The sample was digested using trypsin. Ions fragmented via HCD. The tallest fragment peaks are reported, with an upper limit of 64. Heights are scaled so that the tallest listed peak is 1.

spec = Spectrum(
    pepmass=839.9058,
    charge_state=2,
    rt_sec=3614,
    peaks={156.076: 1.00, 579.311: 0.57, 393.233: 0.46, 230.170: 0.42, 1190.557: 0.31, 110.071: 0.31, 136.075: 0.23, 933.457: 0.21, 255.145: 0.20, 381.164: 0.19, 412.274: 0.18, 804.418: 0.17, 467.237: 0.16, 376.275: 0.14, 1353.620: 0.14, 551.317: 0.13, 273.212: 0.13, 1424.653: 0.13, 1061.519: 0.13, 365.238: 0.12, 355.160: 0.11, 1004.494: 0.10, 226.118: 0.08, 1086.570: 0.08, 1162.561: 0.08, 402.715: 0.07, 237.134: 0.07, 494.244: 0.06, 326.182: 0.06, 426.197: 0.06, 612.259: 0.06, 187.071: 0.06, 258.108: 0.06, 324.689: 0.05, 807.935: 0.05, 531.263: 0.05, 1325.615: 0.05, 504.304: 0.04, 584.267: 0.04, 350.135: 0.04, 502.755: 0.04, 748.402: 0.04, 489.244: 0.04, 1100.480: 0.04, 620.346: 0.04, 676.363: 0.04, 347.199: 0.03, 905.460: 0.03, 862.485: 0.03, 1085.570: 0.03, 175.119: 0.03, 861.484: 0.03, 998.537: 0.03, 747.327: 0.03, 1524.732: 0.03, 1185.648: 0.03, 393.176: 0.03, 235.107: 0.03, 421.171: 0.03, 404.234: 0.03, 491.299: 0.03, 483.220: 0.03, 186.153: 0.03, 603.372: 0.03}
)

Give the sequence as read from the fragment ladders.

The precursor appears at m/z 839.9058 with charge 2+; its neutral mass is 1677.797 Da.

y series, read from the C-terminus, starting from water plus a proton (19.018):
y1 156.076: +137.058 = H
y2 255.145: +99.069 = V
y3 326.182: +71.037 = A
y4 489.244: +163.062 = Y
y 1100.480: +611.236 = a stretch of undetermined residues
Intact peptide (MH+) less the final y ion: 578.32 = perhaps W + Y, after taking off the terminal +229.16 (order unknown)

The b ladder begins at 1.007 (a proton) and is read from the N-terminus:
b1 393.233: +392.226 = Y with the terminal +229.16
b2 579.311: +186.078 = W
b3 676.363: +97.052 = P
b4 804.418: +128.055 = Q
b5 933.457: +129.039 = E
b6 1004.494: +71.037 = A
b7 1061.519: +57.025 = G
b8 1190.557: +129.038 = E
b9 1353.620: +163.063 = Y
b10 1424.653: +71.033 = A
Spacing between the final b ion and MH+ minus water: 236.14 = perhaps H + V (order unknown)

The peptide assignment is [+229.1629]-YWPQEAGEYAVH, for which the calculated mass is 1677.799 Da.

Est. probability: 0.99
Explained peaks: 156.076 y1; 579.311 b2; 393.233 b1; 230.170 intact tag; 1190.557 b8; 110.071 immonium H; 136.075 immonium Y; 933.457 b5; 255.145 y2; 804.418 b4; 1353.620 b9; 551.317 a2; 1424.653 b10; 1061.519 b7; 365.238 a1; 355.160 internal PQE; 1004.494 b6; 226.118 internal PQ; 1162.561 a8; 237.134 y2-H2O; 326.182 y3; 426.197 internal PQEA; 612.259 internal PQEAGE; 187.071 internal GE; 258.108 internal QE; 350.135 internal GEY; 489.244 y4; 1100.480 y10; 676.363 b3; 905.460 a5; 235.107 internal YA; 421.171 internal AGEY; 483.220 internal PQEAG